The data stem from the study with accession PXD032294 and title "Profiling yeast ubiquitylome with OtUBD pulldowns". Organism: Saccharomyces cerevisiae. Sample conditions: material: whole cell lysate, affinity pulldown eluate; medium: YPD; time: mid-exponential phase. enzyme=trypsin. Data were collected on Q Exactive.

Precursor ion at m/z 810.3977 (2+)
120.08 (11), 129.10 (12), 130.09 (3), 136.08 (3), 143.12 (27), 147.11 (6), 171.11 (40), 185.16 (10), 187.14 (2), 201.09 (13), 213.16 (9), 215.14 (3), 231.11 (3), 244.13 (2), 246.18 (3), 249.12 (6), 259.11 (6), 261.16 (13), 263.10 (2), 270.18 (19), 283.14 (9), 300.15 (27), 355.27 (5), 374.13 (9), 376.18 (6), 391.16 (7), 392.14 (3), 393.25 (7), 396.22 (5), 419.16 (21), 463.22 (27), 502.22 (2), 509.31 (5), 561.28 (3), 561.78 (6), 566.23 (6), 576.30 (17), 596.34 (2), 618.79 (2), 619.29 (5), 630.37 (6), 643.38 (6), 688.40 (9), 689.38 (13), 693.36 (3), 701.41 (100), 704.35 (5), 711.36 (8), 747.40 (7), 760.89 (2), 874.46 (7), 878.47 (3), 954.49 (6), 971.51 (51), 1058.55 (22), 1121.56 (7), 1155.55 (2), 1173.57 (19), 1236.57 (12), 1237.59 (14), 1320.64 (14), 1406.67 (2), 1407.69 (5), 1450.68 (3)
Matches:
1) VAEFDSPGQLLSDNK (almost certain)
Modified residues: none
Chemical formula: C70H110N18O26
Intensity explained: 53%
Measured neutral mass: 1618.781 Da
Fragment assignments: y1 147.11, y2 261.16, y3 376.18, y4 463.22, y5 576.30, y6 689.38, y8 874.46, y9 971.51, y10 1058.55, y11 1173.57, y12 1320.64, b2 171.11, b3 300.15, y1-H2O 129.10, y1-NH3 130.09, y2-NH3 244.13, y9-NH3 954.49, y11-H2O 1155.55, a2 143.12, internal-AE 201.09, internal-FD 263.10, internal-PGQ 283.14, internal-EFD-H2O 374.13, internal-EFD 392.14, internal-PGQL 396.22, internal-PGQLL 509.31, internal-PGQLLS 596.34, Imm-F 120.08